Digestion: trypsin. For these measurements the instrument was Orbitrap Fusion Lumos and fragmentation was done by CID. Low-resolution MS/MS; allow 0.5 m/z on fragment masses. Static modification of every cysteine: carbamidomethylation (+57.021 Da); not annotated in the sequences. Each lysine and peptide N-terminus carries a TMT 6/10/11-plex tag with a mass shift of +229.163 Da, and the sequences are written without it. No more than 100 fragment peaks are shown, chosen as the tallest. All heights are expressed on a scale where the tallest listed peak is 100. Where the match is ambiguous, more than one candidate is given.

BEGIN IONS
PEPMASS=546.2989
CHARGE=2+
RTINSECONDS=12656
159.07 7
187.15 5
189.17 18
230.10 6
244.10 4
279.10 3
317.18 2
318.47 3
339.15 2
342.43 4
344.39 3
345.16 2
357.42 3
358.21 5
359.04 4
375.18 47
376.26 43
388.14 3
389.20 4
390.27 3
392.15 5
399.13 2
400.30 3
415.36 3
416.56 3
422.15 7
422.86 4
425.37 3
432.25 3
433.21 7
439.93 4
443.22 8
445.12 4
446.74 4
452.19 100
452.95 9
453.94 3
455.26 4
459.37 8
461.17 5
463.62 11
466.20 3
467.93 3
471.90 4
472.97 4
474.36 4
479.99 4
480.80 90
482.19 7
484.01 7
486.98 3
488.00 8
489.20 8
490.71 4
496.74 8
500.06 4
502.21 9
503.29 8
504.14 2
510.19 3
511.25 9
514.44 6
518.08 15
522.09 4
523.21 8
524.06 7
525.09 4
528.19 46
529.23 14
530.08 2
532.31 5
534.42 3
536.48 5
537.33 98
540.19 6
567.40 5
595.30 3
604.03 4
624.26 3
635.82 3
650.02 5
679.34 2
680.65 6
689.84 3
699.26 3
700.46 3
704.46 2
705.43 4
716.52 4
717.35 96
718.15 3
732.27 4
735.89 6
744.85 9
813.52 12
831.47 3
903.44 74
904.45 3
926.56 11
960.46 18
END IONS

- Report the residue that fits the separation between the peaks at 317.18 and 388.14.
  The two peaks differ by 70.96; this matches alanine (A), residue mass 71.04.

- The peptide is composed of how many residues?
  Residues: 8.

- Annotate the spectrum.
  Imm-W: 159.07
y2: 189.17
b1: 317.18
y3: 375.18
b2: 388.14
p-H2O++: 537.33
b5: 717.35
b6: 903.44
b6 13C: 904.45
b7: 960.46

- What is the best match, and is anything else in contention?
  SADTLWGI
Estimated confidence: 99%

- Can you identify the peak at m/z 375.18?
  Peak at m/z 375.18, assigned y3: the last 3 residues (WGI), charge 1+.

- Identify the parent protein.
  L-lactate dehydrogenase A chain (Ldha, P04642), residues 319 to 326 (not unique: other genes encoding it, 2).

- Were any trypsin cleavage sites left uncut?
  None present.